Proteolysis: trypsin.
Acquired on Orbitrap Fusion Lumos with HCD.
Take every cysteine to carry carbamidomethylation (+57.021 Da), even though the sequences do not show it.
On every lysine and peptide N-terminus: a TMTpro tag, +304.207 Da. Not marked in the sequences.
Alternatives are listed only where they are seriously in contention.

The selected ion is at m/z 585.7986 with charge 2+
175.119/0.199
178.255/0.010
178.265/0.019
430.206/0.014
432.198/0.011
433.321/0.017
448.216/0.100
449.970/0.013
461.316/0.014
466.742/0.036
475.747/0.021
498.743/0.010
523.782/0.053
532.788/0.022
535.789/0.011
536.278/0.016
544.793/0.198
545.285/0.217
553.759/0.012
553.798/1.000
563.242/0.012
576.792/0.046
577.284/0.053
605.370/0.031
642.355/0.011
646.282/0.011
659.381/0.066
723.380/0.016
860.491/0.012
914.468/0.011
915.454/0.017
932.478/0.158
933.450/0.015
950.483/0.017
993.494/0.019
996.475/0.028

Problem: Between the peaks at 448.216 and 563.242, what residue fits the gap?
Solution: The match is aspartate (D): gap 115.026, residue mass 115.027.

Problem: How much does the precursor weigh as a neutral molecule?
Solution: That works out to 1169.583 Da: (m/z − 1.00728) × 2.

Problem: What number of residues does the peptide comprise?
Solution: It contains 7 residues.

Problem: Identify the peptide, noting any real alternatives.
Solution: RM(+15.99)DASDR - almost certain, 98%

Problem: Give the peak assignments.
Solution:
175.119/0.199 y1
178.255/0.010 unassigned
178.265/0.019 unassigned
430.206/0.014 y4-H2O
432.198/0.011 unassigned
433.321/0.017 a1
448.216/0.100 y4
449.970/0.013 unassigned
461.316/0.014 b1
466.742/0.036 unassigned
475.747/0.021 unassigned
498.743/0.010 b6 2+
523.782/0.053 unassigned
532.788/0.022 unassigned
535.789/0.011 unassigned
536.278/0.016 unassigned
544.793/0.198 unassigned
545.285/0.217 unassigned
553.759/0.012 unassigned
553.798/1.000 prec-CH4SO 2+
563.242/0.012 y5
576.792/0.046 prec-H2O 2+
577.284/0.053 prec-NH3 2+
605.370/0.031 unassigned
642.355/0.011 unassigned
646.282/0.011 y6-CH4SO
659.381/0.066 b3-CH4SO
723.380/0.016 b3
860.491/0.012 unassigned
914.468/0.011 unassigned
915.454/0.017 unassigned
932.478/0.158 b6-CH4SO
933.450/0.015 unassigned
950.483/0.017 unassigned
993.494/0.019 unassigned
996.475/0.028 b6

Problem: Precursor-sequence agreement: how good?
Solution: Error +3.7 ppm vs. calculated m/z 585.7965.

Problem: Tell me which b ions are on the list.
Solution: b1, b3 and b6.

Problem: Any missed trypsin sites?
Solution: 1 missed, following R1.